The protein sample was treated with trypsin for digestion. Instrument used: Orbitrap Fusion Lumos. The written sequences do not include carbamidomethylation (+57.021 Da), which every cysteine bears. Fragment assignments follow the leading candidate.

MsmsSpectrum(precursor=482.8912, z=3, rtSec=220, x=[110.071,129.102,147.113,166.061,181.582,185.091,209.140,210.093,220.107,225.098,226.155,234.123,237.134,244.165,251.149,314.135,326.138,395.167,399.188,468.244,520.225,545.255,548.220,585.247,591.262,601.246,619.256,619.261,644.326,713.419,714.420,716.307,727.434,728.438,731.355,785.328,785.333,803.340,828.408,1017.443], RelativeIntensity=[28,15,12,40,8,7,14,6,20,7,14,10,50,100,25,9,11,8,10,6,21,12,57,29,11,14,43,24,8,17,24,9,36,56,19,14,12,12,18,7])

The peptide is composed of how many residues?
14 residues long.

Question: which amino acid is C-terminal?
Lysine (K)

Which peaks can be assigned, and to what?
y1 +K at 147.113 | y2 +P at 244.165 | y5 +DAD at 545.255 | y6 +V at 644.326 | y7 +S at 731.355 | y8 +P at 828.408 | b2 +HS at 225.098 | b3(2+) +H at 181.582 | b4(2+) +G at 210.093 | b5 +E at 548.220 | b6 +A at 619.256 | b7 +P at 716.307 | b8 +S at 803.340 | b10 +VD at 1017.443 | y1-H2O at 129.102 | y2-H2O at 226.155 | b6-H2O at 601.246 | b8-H2O at 785.333 | a5 at 520.225 | a6 at 591.262 | internal PS at 185.091 | internal HGEA at 395.167 | internal PSVD at 399.188 | internal PSVDAD at 585.247 | imm. H at 110.071

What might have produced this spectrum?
{"HSHGEAPSVDADPK": 0.99}

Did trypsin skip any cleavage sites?
No, none.

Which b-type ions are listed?
b2, b3, b4, b5, b6, b7, b8 and b10.

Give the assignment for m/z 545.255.
Peak m/z 545.255 -> y5: the last 5 residues (DADPK), charge 1+.

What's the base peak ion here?
m/z 244.165 = y2; the last 2 residues (PK), charge 1+.